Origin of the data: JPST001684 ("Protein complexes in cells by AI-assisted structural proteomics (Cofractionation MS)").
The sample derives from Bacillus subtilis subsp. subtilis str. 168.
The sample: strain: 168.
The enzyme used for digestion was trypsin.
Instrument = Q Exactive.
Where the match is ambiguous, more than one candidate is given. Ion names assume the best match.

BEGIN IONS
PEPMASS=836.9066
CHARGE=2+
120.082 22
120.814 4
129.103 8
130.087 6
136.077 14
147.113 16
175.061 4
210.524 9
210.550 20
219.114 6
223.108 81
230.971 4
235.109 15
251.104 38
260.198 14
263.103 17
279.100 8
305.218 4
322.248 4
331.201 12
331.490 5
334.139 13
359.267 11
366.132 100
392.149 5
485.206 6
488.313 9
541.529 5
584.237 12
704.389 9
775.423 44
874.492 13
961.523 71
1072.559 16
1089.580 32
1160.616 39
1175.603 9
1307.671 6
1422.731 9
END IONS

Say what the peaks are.
147.113 is y(1); 260.198 is y(2); 359.267 is y(3); 488.313 is y(4); 704.389 is y(6); 775.423 is y(7); 874.492 is y(8); 961.523 is y(9); 1089.580 is y(10); 1160.616 is y(11); 1422.731 is y(13); 251.104 is b(2); 366.132 is b(3); 584.237 is b(5); 129.103 is y(1)-H2O; 130.087 is y(1)-NH3; 1072.559 is y(10)-NH3; 223.108 is a(2); 219.114 is int FA; 235.109 is int DF-CO; 263.103 is int DF; 279.100 is int YD; 334.139 is int DFA; 120.082 is imm(F); 136.077 is imm(Y)

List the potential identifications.
SYDFAQSVATDEVLK (0.99)

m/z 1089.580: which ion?
It is y(10) at m/z 1089.580: the last 10 residues (QSVATDEVLK), charge 1+.